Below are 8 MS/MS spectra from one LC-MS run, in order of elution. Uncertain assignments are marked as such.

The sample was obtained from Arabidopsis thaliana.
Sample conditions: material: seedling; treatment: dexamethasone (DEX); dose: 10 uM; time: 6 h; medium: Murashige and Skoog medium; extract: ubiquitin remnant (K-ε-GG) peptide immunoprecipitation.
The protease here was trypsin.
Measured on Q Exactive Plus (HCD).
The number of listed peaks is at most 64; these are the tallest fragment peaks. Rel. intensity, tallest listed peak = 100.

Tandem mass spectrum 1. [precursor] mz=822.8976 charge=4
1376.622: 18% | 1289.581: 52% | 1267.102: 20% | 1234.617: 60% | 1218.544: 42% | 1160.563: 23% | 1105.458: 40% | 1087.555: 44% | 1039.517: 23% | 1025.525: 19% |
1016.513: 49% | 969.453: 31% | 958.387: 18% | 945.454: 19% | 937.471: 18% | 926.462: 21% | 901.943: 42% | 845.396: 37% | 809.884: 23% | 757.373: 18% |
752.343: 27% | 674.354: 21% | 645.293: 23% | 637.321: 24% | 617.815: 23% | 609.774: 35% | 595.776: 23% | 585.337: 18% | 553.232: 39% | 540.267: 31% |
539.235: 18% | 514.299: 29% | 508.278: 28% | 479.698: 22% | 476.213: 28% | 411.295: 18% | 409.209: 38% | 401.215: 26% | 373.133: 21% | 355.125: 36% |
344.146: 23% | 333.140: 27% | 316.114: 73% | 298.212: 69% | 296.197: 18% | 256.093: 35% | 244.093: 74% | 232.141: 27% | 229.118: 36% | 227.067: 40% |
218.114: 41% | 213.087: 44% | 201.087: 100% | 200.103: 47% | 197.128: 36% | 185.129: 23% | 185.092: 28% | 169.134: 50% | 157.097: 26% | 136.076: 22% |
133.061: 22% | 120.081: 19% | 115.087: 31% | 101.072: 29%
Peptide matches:
- SPYQEHTDFLASK[GG]ALSTSK[GG]PDPVVEDQA	leaning
Neutral mass: 3287.561 Da
Fragment ions:
218.114 y2+
333.140 y3+
757.373 y7+
969.453 y9+
185.092 b2+
476.213 b4+
958.387 b8+
479.698 b8++
1105.458 b9+
553.232 b9++
1218.544 b10+
609.774 b10++
1289.581 b11+
645.293 b11++
1376.622 b12+
809.884 b13++
845.396 b14++
901.943 b15++
945.454 b16++
1160.563 b19++
200.103 y2-H2O+
201.087 y2-NH3+
316.114 y3-NH3+
157.097 a2+
169.134 PV-CO internal
185.129 LA internal
197.128 PV internal
213.087 PD internal
229.118 VE internal
244.093 DQ internal
296.197 PVV internal
344.146 VED internal
355.125 EDQ-H2O internal
373.133 EDQ internal
401.215 ASK[GG] internal
409.209 PDPV internal
508.278 PDPVV internal
514.299 LASK[GG] internal
540.267 PVVED internal
637.321 PDPVVE internal
101.072 immonium Q
120.081 immonium F
136.076 immonium Y

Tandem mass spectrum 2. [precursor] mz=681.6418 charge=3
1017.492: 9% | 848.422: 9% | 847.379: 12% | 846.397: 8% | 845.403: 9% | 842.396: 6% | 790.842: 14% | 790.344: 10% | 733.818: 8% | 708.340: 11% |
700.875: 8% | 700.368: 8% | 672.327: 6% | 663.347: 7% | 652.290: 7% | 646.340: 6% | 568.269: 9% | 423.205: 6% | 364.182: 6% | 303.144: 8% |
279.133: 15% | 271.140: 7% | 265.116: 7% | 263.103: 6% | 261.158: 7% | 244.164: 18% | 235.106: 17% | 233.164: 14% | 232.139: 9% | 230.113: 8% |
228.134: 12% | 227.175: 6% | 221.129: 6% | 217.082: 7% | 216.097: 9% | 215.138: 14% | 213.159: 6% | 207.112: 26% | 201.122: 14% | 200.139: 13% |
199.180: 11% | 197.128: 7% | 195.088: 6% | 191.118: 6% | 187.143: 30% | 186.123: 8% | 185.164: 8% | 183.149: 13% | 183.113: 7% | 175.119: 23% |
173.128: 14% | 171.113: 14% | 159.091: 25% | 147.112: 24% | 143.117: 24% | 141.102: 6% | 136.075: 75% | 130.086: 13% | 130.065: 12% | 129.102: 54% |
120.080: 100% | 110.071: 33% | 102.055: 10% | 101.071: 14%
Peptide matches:
- GGSFINYYMYHGGTNFGR via the M+2 peak	tentative
Neutral mass: 2041.904 Da (M+2 peak)
Fragment ions:
175.119 y1+
232.139 y2+
708.340 y7+
845.403 y8+
423.205 y8++
790.344 y13++
216.097 GGT internal
110.071 immonium H
120.080 immonium F
136.075 immonium Y
790.842 y13++ isotope

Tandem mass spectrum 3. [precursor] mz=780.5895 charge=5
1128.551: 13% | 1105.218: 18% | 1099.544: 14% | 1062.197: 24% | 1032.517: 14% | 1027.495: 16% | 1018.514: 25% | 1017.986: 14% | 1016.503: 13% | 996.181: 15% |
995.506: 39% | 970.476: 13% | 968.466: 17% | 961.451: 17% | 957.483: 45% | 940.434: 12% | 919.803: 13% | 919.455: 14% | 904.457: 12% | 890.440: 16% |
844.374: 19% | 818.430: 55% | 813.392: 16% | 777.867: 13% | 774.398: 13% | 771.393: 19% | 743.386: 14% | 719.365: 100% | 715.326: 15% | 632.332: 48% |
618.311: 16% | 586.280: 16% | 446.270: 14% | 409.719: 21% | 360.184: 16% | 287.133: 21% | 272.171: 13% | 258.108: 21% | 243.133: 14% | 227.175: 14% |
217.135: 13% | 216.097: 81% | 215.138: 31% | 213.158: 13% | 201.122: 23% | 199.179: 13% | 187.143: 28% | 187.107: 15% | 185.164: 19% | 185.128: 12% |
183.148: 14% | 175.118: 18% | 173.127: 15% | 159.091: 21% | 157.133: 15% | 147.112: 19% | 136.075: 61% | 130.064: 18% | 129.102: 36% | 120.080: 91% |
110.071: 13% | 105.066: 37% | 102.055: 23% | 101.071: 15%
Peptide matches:
- SQADALEEALDVDDLEADRKPEDLQLSIVSGEK[GG]GK via the M+1 peak	leaning
Neutral mass: 3897.911 Da (M+1 peak)
Fragment ions:
147.112 y1+
446.270 y3+
632.332 y5+
719.365 y6+
360.184 y6++
818.430 y7+
409.719 y7++
957.483 y25+++
216.097 b2+
287.133 b3+
586.280 b6+
715.326 b7+
1027.495 b28+++
129.102 y1-H2O+
187.107 y2-NH3+
258.108 ADA internal
101.071 immonium Q
102.055 immonium E

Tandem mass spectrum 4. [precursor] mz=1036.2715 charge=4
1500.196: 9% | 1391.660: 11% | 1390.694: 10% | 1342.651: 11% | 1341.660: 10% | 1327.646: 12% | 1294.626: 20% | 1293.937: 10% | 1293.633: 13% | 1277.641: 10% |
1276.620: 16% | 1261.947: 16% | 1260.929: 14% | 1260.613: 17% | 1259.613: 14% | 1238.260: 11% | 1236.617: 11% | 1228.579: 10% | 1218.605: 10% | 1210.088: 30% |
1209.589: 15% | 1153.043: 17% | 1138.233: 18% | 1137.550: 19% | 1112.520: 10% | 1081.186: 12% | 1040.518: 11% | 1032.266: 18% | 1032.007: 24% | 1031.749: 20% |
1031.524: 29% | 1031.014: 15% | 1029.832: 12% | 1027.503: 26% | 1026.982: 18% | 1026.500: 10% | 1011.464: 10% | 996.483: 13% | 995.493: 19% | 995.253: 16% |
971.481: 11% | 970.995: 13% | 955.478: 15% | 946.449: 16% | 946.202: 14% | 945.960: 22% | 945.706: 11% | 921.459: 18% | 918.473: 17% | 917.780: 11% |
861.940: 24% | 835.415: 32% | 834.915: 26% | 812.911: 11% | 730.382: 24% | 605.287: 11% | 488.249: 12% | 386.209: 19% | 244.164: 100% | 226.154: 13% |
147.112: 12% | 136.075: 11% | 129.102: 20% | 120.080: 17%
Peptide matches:
- YPNLK[GG]GINFDLPHVIEDAPSHPGIEHVGGDMFVSVPK via the M+2 peak	fairly confident
PTMs: a diglycine remnant of ubiquitin on K5
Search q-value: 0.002
Neutral mass: 4141.057 Da (M+2 peak)
Fragment ions:
147.112 y1+
244.164 y2+
834.915 y16++
995.493 y19++
1031.014 y20++
1153.043 y22++
1209.589 y23++
1327.646 y25++
917.780 y26+++
955.478 y27+++
1137.550 y32+++
488.249 b4+
730.382 b5+
1276.620 b10+
861.940 b14++
918.473 b15++
1040.518 b17++
1236.617 b21++
129.102 y1-H2O+
226.154 y2-H2O+
1259.613 b10-NH3+
1032.007 b17-NH3++
1031.524 p-NH3++++
120.080 immonium F
136.075 immonium Y
835.415 y16++ isotope
1210.088 y23++ isotope
1260.613 b10-NH3+ isotope

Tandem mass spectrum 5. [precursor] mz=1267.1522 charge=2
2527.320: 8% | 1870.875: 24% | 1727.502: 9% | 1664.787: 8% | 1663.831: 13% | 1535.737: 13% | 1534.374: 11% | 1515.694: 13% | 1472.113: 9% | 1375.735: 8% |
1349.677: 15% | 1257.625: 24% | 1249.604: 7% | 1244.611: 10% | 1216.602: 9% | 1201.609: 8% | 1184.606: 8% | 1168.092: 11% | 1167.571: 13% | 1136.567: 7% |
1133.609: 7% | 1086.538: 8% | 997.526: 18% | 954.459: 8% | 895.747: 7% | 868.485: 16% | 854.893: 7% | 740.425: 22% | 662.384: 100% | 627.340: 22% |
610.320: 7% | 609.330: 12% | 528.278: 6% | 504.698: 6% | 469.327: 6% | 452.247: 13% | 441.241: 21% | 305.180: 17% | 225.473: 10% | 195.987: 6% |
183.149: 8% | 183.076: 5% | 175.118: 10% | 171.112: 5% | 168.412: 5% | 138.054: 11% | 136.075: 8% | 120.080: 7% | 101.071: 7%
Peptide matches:
- TPK[GG]SVLQEWSEDQN[Deamidated]IPLFGTK via the M+1 peak	tentative
- TPK[GG]SVLQEWSEDQ[Deamidated]NIPLFGTK via the M+1 peak	doubtful
Neutral mass: 2532.290 Da (M+1 peak)
Fragment ions for the leading candidate:
305.180 y3+
452.247 y4+
662.384 y6+
1535.737 y13+
1664.787 y14+
1167.571 y19++
441.241 b3+
528.278 b4+
627.340 b5+
740.425 b6+
868.485 b7+
997.526 b8+
1870.875 b15+
1244.611 y11-H2O+
609.330 b5-H2O+
610.320 b5-NH3+
171.112 a2+
1257.625 p-H2O++
101.071 immonium Q
120.080 immonium F

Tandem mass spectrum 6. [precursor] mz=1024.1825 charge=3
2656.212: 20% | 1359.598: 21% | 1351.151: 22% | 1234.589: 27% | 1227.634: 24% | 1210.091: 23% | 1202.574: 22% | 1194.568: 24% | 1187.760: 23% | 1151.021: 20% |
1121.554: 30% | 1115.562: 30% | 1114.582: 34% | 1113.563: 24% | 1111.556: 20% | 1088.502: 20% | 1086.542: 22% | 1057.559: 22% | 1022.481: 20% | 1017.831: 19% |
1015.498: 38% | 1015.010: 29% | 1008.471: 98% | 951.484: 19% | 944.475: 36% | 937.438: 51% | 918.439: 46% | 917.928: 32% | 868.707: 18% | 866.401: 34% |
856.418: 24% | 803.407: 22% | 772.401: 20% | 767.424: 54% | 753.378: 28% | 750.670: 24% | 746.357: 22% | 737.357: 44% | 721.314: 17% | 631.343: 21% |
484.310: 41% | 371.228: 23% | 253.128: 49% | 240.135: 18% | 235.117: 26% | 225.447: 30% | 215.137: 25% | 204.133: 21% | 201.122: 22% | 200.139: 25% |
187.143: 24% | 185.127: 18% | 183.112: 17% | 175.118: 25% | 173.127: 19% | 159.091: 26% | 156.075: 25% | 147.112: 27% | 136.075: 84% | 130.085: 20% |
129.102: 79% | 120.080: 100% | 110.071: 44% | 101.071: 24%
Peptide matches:
- KLELPADPSYLYDVDDIIAAEGSM[Oxidation]K[GG]GK via the M+2 peak	confident
PTMs: oxidation on M24 and a diglycine remnant of ubiquitin on K25
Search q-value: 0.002
Neutral mass: 3069.526 Da (M+2 peak)
Fragment ions:
147.112 y1+
204.133 y2+
737.357 y6+
866.401 y7+
937.438 y8+
1008.471 y9+
1121.554 y10+
371.228 b3+
484.310 b4+
767.424 b7+
1114.582 b10+
753.378 b13++
917.928 b16++
129.102 y1-H2O+
130.085 y1-NH3+
944.475 y9-CH4SO+
1057.559 y10-CH4SO+
1017.831 p-NH3+++
136.075 immonium Y

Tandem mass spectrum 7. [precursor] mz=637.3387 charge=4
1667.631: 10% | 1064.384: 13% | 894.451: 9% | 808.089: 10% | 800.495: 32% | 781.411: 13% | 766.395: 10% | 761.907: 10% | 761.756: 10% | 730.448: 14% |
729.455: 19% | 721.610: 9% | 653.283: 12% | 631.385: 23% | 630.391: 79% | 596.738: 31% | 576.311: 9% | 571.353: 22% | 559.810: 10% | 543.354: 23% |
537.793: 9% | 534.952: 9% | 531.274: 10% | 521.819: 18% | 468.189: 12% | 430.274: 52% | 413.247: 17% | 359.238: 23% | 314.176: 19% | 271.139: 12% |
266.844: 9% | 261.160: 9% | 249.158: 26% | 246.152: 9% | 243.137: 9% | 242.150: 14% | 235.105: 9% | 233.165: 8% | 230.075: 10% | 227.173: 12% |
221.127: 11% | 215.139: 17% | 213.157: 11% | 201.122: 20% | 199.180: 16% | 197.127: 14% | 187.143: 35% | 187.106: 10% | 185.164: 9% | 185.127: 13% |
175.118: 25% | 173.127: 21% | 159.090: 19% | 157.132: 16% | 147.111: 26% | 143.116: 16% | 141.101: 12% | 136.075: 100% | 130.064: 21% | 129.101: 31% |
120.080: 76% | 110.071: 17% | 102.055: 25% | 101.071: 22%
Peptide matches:
- DNM[Oxidation]TKEEAEQLVVK[GG]AVSLAIAR via the M+1 peak	confident
PTMs: oxidation on M3 and a diglycine remnant of ubiquitin on K14
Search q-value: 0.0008
Neutral mass: 2545.326 Da (M+1 peak)
Fragment ions:
175.118 y1+
246.152 y2+
359.238 y3+
430.274 y4+
543.354 y5+
630.391 y6+
729.455 y7+
800.495 y8+
521.819 y9++
571.353 y10++
230.075 b2+
468.189 b8++
596.738 b10++
653.283 b11++
413.247 y4-NH3+
101.071 immonium Q
102.055 immonium E

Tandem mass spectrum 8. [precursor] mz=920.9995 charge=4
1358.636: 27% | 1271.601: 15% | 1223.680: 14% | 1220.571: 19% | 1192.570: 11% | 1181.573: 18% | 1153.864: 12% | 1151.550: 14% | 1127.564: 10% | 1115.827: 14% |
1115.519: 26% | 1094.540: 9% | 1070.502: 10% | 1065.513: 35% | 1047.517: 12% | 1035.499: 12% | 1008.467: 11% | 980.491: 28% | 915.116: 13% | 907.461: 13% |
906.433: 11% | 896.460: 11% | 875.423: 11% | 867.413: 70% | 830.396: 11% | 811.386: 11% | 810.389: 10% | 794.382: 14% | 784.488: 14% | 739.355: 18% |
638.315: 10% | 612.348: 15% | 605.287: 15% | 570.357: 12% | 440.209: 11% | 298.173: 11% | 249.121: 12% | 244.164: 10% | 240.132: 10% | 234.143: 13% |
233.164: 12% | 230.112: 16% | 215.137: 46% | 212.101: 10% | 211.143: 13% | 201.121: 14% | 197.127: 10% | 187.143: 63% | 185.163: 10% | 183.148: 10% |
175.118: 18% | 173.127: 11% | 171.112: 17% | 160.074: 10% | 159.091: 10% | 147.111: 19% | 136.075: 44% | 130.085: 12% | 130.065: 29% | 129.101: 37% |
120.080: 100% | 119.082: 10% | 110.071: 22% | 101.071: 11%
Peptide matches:
- TILTK[GG]IPDNIILTPVTGNGFVSGSFIGATFEQSK via the M+1 peak	fairly confident
PTMs: a diglycine remnant of ubiquitin on K5
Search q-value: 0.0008
Neutral mass: 3679.969 Da (M+1 peak)
Fragment ions:
147.111 y1+
234.143 y2+
638.315 y5+
739.355 y6+
810.389 y7+
867.413 y8+
980.491 y9+
1127.564 y10+
1271.601 y12+
1358.636 y13+
1065.513 y21++
215.137 b2+
784.488 b6+
1223.680 b10+
612.348 b10++
129.101 y1-H2O+
130.085 y1-NH3+
794.382 y15-NH3++
1008.467 y20-NH3++
197.127 b2-H2O+
187.143 a2+
171.112 IG internal
173.127 VT-CO internal
183.148 IP-CO internal
201.121 VT internal
211.143 IP internal
212.101 GAT-H2O internal
230.112 GAT internal
249.121 TF internal
298.173 TPV internal
440.209 IPDN internal
570.357 ILTK[GG] internal
101.071 immonium Q
120.080 immonium F
811.386 y7+ isotope